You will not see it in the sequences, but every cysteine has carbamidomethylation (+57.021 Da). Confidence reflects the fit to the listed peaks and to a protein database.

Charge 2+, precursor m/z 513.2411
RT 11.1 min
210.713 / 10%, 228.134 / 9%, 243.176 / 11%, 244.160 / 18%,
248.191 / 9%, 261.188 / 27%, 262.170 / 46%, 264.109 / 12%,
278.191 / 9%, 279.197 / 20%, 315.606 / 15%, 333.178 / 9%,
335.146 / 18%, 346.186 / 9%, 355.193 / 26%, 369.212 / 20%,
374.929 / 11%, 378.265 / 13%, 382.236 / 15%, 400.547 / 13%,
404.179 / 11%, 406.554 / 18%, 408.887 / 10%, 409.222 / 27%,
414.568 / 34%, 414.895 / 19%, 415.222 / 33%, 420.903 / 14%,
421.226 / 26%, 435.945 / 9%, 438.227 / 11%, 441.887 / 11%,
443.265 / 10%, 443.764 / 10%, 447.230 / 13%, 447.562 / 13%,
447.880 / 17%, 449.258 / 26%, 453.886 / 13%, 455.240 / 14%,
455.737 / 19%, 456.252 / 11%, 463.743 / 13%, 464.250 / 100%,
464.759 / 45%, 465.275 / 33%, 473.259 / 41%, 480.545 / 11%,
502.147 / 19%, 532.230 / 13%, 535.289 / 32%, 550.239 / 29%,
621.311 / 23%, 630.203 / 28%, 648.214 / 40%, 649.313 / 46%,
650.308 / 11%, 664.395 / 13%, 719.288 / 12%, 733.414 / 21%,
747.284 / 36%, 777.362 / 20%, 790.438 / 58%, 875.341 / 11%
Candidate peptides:
- HGS[+79.9663]ASQVQK[+4.0251] (confidence 98%)
Chemical formula: C38H61[2H]4N14O17P
Calculated mass: 1024.4641 Da
Precursor mass error: +3.5 ppm
Matched intensity: 44%
Cleavages seen: 4 of 8
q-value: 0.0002
Source protein: Neurofibromin (NF1, P21359)
Protein positions: 2815-2823
Protein's organism: Homo sapiens
Precursor neutral mass: 1024.468 Da
Stretches of unproven order: H1-S3, A4-Q6
Assigned peaks: int(QV) at 228.134, y2-H2O at 261.188, y2-NH3 at 262.170, b3-H3PO4 at 264.109, y2 at 279.197, b6-H2O 2+ at 315.606, b4-H3PO4 at 335.146, y3 at 378.265, precursor-H3PO4 2+ at 464.250, b5-H2O at 502.147, b6-H3PO4 at 550.239, b6-H2O at 630.203, b6 at 648.214, b7-H3PO4 at 649.313, y6 at 664.395, a7 at 719.288, y7-H3PO4 at 733.414, b7 at 747.284, b8-H3PO4 at 777.362, y8-H3PO4 at 790.438, b8 at 875.341

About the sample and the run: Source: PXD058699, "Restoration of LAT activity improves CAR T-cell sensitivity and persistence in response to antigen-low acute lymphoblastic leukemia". Organism(s): Homo sapiens. Sample conditions: strain: Jurkat (CD22BBz CAR clone) co-incubated with NALM6; material: cells; time: 15 min co-incubation; extract: phosphopeptides (TiO2 and Fe-NTA enrichment); fraction: high pH fraction 11. Peptides were produced with trypsin as the protease. The peptide ions were fragmented by HCD; the mass spectrometer was Q Exactive HF-X.